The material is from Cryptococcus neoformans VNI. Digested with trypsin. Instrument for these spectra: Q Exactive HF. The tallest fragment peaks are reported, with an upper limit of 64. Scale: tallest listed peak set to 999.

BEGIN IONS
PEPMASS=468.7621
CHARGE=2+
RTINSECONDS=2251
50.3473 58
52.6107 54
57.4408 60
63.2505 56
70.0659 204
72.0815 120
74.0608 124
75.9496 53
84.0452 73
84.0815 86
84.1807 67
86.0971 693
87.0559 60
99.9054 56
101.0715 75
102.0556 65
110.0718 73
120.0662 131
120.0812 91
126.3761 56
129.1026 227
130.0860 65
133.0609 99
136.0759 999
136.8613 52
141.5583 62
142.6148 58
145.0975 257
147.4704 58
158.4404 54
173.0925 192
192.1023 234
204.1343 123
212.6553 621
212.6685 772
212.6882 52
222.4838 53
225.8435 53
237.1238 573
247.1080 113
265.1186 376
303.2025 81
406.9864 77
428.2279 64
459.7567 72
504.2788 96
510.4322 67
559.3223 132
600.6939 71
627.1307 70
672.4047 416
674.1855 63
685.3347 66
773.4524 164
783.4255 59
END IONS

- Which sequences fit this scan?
  YTLQQVGK (prob. 99%)

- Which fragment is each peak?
  72.0815 imm. V, 74.0608 imm. T, 84.0452 imm. Q-NH3, 84.0815 imm. K-NH3, 86.0971 imm. L/I, 101.0715 imm. Q, 129.1026 y1-H2O, 130.0860 y1-NH3, 136.0759 imm. Y, 204.1343 y2, 237.1238 a2, 247.1080 b2-H2O, 265.1186 b2, 303.2025 y3, 459.7567 prec-H2O++, 559.3223 y5, 672.4047 y6, 773.4524 y7

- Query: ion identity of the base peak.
  m/z 136.0759 is identified as imm. Y, representing the immonium ion of tyrosine.

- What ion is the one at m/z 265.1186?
  The signal at m/z 265.1186 corresponds to b2, namely the first 2 residues (YT), charge 1+.

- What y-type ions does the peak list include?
  y2, y3, y5, y6 and y7.

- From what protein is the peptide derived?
  5'-3' exoribonuclease 1 (CNAG_02175, J9VVA5), residues 827 to 834.